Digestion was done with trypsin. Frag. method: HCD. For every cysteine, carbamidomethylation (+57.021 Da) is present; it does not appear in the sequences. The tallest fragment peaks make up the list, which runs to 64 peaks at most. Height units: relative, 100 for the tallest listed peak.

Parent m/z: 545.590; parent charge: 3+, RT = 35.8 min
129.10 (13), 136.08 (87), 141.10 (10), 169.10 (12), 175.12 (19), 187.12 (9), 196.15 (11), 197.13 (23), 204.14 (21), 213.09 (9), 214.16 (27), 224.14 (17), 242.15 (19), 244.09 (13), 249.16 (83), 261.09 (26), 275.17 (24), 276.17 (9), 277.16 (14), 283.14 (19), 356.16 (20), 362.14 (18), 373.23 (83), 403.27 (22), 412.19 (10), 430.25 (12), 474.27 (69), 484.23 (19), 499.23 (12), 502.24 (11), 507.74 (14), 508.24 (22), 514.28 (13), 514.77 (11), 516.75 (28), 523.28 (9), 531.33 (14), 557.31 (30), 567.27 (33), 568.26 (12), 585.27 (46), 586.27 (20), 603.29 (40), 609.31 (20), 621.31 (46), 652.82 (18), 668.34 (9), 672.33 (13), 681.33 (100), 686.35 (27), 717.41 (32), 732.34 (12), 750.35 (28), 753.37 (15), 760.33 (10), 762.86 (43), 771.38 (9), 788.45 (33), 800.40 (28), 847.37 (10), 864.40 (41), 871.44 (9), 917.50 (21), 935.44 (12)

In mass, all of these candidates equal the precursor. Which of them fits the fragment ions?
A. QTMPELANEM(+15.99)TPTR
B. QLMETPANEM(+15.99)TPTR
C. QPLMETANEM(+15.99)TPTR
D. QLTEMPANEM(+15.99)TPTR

B
b and y ions with a match: 10 for A, 15 for B, 10 for C and 13 for D.

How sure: 0.99
Peak labels:
141.10: internal-PA-CO
169.10: internal-PA
175.12: y1
187.12: y3++
214.16: a2
224.14: b2-H2O
242.15: b2
244.09: internal-NE
261.09: internal-ME
276.17: y2
283.14: internal-PAN
362.14: internal-MET
373.23: y3
412.19: internal-PANE
474.27: y4
484.23: b4-H2O
502.24: b4
507.74: y9-H2O++
508.24: y9-NH3++
516.75: y9++
557.31: y5-CH4SO
567.27: y10++
585.27: b5-H2O
603.29: b5
621.31: y5
686.35: y6-CH4SO
732.34: y6-H2O
750.35: y6
753.37: b7-H2O
771.38: b7
800.40: y7-CH4SO
847.37: y7-NH3
864.40: y7
871.44: y8-CH4SO
935.44: y8